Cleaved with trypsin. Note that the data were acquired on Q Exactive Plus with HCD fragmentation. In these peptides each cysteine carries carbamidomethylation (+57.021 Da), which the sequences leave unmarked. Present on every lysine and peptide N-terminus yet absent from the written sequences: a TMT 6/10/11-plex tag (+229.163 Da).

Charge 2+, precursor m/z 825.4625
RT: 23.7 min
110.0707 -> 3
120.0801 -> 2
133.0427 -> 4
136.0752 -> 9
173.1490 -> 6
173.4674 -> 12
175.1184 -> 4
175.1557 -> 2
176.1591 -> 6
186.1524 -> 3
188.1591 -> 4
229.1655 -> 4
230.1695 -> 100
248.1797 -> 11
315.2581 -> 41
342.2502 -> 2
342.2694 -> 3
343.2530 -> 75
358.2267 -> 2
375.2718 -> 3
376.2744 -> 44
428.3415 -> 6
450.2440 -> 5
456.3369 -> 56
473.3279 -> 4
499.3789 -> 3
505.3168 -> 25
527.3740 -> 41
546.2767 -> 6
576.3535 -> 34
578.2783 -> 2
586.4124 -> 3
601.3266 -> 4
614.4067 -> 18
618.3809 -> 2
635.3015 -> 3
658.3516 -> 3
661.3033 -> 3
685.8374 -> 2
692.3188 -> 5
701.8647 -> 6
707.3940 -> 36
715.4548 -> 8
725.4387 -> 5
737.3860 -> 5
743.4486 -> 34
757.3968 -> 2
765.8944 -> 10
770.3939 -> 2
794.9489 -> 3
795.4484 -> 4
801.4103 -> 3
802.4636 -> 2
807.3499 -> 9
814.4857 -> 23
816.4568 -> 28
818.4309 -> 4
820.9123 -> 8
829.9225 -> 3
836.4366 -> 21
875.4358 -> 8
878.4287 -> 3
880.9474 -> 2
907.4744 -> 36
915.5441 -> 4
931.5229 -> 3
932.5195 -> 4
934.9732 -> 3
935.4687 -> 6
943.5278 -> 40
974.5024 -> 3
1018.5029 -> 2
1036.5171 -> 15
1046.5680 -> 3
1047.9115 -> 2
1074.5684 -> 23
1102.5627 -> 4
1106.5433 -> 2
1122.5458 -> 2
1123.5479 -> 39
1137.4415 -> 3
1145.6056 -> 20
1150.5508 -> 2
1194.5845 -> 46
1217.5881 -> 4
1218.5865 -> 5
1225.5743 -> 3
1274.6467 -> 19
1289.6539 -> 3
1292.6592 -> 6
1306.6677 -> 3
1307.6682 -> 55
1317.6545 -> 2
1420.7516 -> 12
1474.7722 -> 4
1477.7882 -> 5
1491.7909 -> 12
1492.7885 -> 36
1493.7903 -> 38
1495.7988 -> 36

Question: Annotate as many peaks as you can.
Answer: 230.1695 [whole tag], 315.2581 [a1], 343.2530 [b1], 376.2744 [y1], 428.3415 [a2], 456.3369 [b2], 499.3789 [a3], 505.3168 [y2], 527.3740 [b3], 576.3535 [y3], 586.4124 [a4], 614.4067 [b4], 707.3940 [y4], 715.4548 [a5], 725.4387 [b5-H2O], 743.4486 [b5], 814.4857 [b6], 816.4568 [precursor-H2O 2+], 818.4309 [y5-H2O], 836.4366 [y5], 907.4744 [y6], 943.5278 [b7], 1018.5029 [y7-H2O], 1036.5171 [y7], 1046.5680 [a8], 1074.5684 [b8], 1123.5479 [y8], 1145.6056 [b9], 1194.5845 [y9], 1274.6467 [b10], 1289.6539 [y10-H2O], 1307.6682 [y10]

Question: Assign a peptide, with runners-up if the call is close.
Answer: ILASEAEMAEK (0.99)